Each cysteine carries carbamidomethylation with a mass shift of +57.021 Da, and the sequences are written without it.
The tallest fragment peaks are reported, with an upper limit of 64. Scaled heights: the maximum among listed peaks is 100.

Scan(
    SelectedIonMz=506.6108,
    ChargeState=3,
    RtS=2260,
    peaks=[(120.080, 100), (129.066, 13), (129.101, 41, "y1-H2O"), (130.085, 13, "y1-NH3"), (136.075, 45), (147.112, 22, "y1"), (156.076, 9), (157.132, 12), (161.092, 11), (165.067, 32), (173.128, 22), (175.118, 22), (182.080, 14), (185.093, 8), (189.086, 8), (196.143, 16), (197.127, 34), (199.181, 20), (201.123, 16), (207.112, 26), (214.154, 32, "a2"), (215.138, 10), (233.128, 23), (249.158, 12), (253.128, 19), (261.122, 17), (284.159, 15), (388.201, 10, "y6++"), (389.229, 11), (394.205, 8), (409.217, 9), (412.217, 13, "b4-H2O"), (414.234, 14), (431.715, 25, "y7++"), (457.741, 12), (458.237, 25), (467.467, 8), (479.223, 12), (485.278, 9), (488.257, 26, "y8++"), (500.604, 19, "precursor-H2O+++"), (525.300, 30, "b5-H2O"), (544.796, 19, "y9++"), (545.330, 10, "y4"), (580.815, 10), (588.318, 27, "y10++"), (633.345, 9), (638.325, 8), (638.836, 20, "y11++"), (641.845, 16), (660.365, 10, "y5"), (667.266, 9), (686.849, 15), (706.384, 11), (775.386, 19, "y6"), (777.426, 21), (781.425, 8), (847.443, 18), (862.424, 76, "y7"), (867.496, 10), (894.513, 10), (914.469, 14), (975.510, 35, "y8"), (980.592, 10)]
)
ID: QITSLLSDDERLK, probability 0.99
Molecular formula: C64H112N18O24 | Theoretical neutral mass: 1516.8097 Da | Mass error: +0.6 ppm | Cleavages seen: 9 of 12 | Protein: ENTH domain-containing protein (epn-1, Q9BI71) | Residues: 128-140 | Protein's organism: Caenorhabditis elegans | Observed mass: 1516.811 Da | Order not shown by the fragments: Q1-I2, E10-L12

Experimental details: The sample was obtained from Caenorhabditis elegans. Sample conditions: material: embryos; treatment: heat stress (26 °C); extract: GFP-Trap immunoprecipitation. Digestion protease: trypsin. Instrument: Orbitrap Exploris 480 (fragmentation by HCD).